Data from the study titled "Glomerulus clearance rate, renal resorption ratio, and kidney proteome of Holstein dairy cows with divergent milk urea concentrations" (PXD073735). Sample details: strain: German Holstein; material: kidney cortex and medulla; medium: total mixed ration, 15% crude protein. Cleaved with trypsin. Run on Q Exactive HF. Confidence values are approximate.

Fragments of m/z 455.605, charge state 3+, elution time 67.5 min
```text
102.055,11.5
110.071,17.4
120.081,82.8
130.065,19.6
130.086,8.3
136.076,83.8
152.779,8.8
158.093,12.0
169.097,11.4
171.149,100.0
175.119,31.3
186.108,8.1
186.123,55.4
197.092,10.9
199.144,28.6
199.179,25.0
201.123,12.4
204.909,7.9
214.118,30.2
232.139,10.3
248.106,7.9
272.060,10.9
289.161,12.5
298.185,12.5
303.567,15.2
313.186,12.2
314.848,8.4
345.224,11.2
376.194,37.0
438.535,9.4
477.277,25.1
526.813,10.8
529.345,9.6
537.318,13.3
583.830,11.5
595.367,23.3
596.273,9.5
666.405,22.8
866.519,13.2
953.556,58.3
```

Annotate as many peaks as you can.
175.119 [y1 +R] | 232.139 [y2 +G] | 345.224 [y3 +L] | 595.367 [y5 +HL] | 298.185 [y5²⁺] | 666.405 [y6 +A] | 866.519 [y8 +SL] | 953.556 [y9 +S] | 477.277 [y9²⁺] | 526.813 [y10²⁺ +V] | 583.830 [y11²⁺ +N] | 199.144 [b2 +VV] | 313.186 [b3 +N] | 158.093 [y1-NH3] | 171.149 [a2] | 186.123 [internal VN-CO] | 201.123 [internal SL] | 214.118 [internal VN] | 110.071 [H immonium]

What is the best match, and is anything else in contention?
VVNVSSLAHLLGR (0.99)